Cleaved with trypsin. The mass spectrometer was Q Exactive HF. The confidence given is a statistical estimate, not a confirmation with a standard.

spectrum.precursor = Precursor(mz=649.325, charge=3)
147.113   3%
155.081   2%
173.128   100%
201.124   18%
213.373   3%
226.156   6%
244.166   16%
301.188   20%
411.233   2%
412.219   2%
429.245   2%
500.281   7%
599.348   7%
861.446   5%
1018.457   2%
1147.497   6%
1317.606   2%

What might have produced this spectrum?
1) SLEENQRVEFDVAQGPK - 0.99

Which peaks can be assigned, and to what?
173.128 a2; 301.188 y3; 201.124 b2; 244.166 y2; 599.348 y6; 500.281 y5; 226.156 y2-H2O; 861.446 y8; 147.113 y1; 429.245 y4; 412.219 y4-NH3; 155.081 int(GP); 411.233 y4-H2O